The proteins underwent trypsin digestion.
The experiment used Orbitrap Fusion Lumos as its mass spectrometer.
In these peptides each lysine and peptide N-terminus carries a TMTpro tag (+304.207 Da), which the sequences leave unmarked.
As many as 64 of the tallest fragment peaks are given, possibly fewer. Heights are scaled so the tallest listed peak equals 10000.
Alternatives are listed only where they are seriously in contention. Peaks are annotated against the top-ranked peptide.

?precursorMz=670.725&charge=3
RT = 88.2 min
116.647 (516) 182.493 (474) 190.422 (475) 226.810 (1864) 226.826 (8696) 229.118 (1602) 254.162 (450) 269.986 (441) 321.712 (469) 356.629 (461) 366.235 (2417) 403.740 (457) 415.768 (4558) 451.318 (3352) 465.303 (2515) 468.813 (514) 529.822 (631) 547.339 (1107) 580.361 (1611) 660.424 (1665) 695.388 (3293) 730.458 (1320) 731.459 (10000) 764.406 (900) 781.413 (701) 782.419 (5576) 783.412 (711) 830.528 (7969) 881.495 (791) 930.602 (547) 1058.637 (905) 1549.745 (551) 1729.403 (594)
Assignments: y1 +K = 451.32; y2 +E = 580.36; y3 +N(deam) = 695.39; y4 +S = 782.42; y5 +V = 881.50; b2 +EI = 547.34; b3 +L = 660.42; b4 +A = 731.46; b5 +V = 830.53; b7 +VE = 1058.64; y4-H2O = 764.41; internal VE = 229.12
Assignment: EILAVVEAVSN(deam)EK, confident
Molecular formula: C77[13C]14H154N16[15N]4O29; Monoisotopic mass: 2009.1542 Da; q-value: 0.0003; Order taken from the database: E1-I2, V6-E7